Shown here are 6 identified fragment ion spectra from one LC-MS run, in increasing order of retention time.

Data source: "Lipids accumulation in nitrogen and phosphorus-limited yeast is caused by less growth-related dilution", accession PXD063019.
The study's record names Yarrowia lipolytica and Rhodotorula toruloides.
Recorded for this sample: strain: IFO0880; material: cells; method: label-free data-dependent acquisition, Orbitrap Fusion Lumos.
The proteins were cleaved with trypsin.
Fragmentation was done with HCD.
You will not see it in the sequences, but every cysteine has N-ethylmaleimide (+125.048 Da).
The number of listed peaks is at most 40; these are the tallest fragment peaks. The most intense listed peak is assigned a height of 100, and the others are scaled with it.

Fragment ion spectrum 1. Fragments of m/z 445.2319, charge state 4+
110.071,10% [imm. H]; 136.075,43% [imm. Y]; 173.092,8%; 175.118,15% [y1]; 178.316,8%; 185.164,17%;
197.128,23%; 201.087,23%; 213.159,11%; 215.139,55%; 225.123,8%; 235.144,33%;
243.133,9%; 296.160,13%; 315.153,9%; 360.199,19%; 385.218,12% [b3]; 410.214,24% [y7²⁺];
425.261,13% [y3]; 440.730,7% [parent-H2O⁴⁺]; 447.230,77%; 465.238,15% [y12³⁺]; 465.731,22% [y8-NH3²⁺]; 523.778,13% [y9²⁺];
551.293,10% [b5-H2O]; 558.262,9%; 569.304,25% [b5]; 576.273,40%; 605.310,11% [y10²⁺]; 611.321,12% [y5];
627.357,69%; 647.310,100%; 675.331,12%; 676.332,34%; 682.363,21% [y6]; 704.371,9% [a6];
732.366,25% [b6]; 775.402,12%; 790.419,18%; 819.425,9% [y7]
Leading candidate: VREPSYVQHAADHLR (99%)
Theoretical neutral mass: 1776.9020 Da
Share of listed intensity explained: 33%
Order not shown by the fragments: V1-E3, P4-S5, V7-Q8, A11-D12, H13-L14

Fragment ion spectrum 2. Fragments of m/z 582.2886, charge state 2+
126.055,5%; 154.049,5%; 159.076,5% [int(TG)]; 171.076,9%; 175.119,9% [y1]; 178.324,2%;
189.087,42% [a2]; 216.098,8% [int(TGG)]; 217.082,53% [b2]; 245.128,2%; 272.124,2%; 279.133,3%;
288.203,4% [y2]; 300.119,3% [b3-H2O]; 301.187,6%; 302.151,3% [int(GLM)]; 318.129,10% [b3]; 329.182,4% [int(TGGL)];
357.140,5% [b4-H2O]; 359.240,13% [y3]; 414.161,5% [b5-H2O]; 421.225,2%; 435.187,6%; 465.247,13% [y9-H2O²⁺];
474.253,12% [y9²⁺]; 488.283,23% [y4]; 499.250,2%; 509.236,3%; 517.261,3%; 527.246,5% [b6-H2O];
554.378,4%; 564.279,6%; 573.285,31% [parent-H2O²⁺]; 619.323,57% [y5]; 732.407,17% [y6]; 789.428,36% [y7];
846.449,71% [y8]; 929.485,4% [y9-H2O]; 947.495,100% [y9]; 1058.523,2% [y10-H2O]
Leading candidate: SETGGLMEALR (99%)
Theoretical neutral mass: 1162.5652 Da
Share of listed intensity explained: 90%
Order not shown by the fragments: S1-E2

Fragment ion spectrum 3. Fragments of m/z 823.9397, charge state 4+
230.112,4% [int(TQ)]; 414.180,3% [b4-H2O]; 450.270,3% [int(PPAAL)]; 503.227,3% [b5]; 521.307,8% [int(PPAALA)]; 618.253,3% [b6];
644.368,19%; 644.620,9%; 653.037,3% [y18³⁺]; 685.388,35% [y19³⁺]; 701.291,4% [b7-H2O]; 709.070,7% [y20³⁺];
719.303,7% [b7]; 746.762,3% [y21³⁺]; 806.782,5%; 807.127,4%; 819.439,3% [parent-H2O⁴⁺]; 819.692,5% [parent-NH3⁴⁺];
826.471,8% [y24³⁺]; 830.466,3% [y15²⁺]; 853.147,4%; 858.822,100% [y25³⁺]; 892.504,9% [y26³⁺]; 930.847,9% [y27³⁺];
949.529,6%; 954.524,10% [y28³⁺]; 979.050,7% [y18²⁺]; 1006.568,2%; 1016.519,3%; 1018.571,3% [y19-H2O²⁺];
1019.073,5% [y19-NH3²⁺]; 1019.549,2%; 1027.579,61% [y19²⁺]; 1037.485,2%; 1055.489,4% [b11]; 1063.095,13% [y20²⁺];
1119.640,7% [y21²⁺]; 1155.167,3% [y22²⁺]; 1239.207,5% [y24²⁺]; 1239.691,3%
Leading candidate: MATQADTPPAALAPPLSPTSLTRPSPPRPPTR (90%)
Theoretical neutral mass: 3291.7398 Da
Share of listed intensity explained: 85%
Order not shown by the fragments: M1-Q4, P9-A10, P15-S17, P18-R32

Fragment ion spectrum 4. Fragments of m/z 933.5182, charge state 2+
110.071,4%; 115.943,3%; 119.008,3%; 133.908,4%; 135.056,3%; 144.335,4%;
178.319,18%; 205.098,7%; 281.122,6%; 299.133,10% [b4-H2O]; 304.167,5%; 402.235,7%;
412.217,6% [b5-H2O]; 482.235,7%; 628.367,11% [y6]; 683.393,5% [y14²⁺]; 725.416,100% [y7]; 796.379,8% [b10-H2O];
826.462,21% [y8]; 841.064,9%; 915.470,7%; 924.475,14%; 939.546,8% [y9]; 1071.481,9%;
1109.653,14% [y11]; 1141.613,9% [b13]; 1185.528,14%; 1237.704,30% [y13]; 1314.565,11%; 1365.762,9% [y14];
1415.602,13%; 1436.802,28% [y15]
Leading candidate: GASTIAQGAGLLTPPPSLSK (90%)
Theoretical neutral mass: 1865.0258 Da
Share of listed intensity explained: 64%
Order not shown by the fragments: G1-I5, G8-A9, G10-L11, P15-K20

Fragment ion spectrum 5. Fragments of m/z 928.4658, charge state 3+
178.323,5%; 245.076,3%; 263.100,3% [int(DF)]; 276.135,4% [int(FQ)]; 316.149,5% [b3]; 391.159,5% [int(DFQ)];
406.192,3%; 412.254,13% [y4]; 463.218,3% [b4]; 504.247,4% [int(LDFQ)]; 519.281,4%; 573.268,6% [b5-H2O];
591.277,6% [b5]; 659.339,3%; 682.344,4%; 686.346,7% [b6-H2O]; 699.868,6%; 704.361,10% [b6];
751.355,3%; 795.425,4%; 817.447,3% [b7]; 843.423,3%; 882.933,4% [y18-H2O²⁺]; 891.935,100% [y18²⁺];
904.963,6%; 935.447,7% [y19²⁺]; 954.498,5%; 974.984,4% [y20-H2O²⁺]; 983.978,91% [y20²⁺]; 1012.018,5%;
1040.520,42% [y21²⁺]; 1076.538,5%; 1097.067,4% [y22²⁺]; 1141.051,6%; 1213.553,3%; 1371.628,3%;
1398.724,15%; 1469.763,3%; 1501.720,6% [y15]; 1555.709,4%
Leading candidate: SLDFQILPSPPSPSTSSSYAATHPPAK (90%)
Theoretical neutral mass: 2782.3814 Da
Share of listed intensity explained: 78%
Order not shown by the fragments: S1-D3, P10-S12, P13-H23, P24-K27

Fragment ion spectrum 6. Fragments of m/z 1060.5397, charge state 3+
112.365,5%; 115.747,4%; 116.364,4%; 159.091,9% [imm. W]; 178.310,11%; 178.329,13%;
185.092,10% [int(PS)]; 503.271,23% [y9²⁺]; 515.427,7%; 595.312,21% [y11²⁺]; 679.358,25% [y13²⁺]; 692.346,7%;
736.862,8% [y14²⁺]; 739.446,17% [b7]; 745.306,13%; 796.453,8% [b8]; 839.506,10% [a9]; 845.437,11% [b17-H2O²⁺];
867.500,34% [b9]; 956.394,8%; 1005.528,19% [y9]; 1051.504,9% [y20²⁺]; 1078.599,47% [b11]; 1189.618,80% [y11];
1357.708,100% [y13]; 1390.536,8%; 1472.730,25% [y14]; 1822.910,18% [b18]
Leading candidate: RPSLATIGAPNPSTGTWDPAPSPTITAEAFR (90%)
Theoretical neutral mass: 3178.6047 Da
Share of listed intensity explained: 85%
Order not shown by the fragments: R1-I7, P10-N11, P12-W17, P19-A20, P21-S22, P23-R31